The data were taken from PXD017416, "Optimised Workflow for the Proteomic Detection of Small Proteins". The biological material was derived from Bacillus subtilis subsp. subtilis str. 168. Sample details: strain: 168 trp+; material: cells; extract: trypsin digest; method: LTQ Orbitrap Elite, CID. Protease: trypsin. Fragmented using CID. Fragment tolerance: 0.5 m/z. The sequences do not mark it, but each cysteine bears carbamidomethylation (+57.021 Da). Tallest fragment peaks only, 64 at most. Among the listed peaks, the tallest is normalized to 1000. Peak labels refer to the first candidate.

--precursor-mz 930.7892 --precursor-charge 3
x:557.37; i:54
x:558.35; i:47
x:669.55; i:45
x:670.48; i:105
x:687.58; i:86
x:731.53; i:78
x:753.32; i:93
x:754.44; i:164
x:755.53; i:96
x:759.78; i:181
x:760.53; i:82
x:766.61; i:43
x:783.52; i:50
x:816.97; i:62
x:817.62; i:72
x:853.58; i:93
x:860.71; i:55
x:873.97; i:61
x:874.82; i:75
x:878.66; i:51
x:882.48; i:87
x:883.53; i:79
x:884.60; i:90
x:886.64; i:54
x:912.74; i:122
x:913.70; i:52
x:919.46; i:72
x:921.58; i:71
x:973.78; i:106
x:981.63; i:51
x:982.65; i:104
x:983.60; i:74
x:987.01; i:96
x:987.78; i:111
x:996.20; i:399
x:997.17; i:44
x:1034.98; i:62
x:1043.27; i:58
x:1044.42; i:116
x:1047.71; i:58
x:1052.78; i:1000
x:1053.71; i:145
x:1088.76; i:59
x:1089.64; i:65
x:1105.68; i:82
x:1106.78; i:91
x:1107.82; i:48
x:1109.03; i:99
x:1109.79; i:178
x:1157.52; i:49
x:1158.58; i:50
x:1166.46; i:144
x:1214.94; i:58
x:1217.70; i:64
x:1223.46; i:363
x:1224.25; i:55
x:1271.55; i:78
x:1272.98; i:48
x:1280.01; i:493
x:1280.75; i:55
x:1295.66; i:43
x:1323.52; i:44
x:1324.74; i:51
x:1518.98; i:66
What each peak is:
  1052.78 y18^2
  1280.01 y22^2
  996.20 y17^2
  1223.46 y21^2
  759.78 y13^2
  1166.46 y20^2
  973.78 y8
  1109.03 y19^2
  987.01 y17-H2O^2
  853.58 y22^3
  687.58 b6
  731.53 y12^2
  817.62 y14^2
  1217.70 y10
  1088.76 y9
  886.64 y7
  1157.52 b10
Possible sequences: {"TMLNNIIENNDGPFEN[+0.9840]STIQHIFK": "fairly confident, 85%", "TMLNNIIEN[+0.9840]NDGPFENSTIQHIFK": "doubtful, 5%"}
The peaks do not settle the modification site.
Chemical formula: C122H188N32O41S | Share of listed intensity explained: 50% | Backbone bonds with an ion: 13 of 23 | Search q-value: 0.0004 | From protein: Protein AroA(G) (aroA, P39912) | Position in protein: 53-76 | Protein's organism: Bacillus subtilis | Neutral mass: 2789.346 Da